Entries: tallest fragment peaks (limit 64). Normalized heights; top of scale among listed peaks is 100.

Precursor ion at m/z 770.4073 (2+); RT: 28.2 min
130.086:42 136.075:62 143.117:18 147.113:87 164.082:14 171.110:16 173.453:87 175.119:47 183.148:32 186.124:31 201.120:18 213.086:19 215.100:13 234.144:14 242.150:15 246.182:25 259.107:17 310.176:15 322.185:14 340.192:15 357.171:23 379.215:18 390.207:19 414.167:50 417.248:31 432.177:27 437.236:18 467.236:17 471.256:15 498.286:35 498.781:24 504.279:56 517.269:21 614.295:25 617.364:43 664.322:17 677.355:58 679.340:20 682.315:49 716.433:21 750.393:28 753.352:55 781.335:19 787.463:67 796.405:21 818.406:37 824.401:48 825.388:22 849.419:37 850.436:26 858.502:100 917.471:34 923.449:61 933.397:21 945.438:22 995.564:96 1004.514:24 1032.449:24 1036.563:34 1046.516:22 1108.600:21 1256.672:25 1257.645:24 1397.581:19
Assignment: N[+0.9840]GTSALHAAVLSGNVK (98%)
Formula: C65H110N20O23; Monoisotopic mass: 1538.8053 Da; Mass error: -3.4 ppm; Matched intensity: 46%; Taxon: Mus musculus; Observed mass: 1538.800 Da; Order not fixed by the main ion series: N1-A5, G13-N14
Fragment ions:
130.09	y(1)-NH3
147.11	y(1)
242.15	int. AAV
246.18	y(2)
259.11	int. SGN
414.17	b(5)-H2O
417.25	y(4)
432.18	b(5)
498.29	y(10)^2
504.28	y(5)
617.36	y(6)
682.32	b(7)
716.43	y(7)
753.35	b(8)
787.46	y(8)
824.40	b(9)
858.50	y(9)
923.45	b(10)
995.56	y(10)
1036.56	b(11)

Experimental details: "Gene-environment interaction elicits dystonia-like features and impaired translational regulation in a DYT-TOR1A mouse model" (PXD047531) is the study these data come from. The sample comes from Mus musculus. Recorded for this sample: material: cerebral cortex; treatment: naive (no nerve injury); fraction: 5. Protein cleavage by trypsin. Recorded with HCD fragmentation (instrument: Orbitrap Fusion).